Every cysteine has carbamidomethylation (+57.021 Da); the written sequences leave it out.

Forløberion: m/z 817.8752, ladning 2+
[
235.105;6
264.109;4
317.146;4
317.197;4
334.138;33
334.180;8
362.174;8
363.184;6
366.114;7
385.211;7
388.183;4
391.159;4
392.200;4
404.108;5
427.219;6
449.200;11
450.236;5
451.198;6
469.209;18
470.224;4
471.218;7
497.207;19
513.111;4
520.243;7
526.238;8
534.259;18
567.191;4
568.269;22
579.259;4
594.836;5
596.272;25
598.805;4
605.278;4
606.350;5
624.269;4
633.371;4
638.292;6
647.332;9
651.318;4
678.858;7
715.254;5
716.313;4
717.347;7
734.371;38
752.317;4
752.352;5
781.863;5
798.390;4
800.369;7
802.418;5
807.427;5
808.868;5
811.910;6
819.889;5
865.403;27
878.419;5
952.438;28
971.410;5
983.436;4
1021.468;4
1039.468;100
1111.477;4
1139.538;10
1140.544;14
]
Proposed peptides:
1. FDAYVSSMSITEER (prob. 0.99)
Calculated mass: 1633.7294 Da; Share of listed intensity explained: 58%; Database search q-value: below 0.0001; Residues the ladder does not order: F1-A3, T11-R14
Labelled peaks:
534.259 → y4
647.332 → y5
734.371 → y6
865.403 → y7
952.438 → y8
1039.468 → y9
520.243 → y9^2
651.318 → y11^2
334.138 → b3
497.207 → b4
596.272 → b5
717.347 → y6-NH3
1021.468 → y9-H2O
752.317 → b7-H2O
235.105 → a2
469.209 → a4
808.868 → precursor-H2O^2
449.200 → DAYV internal

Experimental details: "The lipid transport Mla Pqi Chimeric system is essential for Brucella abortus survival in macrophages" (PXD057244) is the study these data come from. The biological source of the sample is Brucella abortus. Sample details: material: cell lysate; extract: Strep-tag affinity pull-down of MpcA (MagStrep XT beads). The protease here was trypsin. The experiment used timsTOF Pro as its mass spectrometer.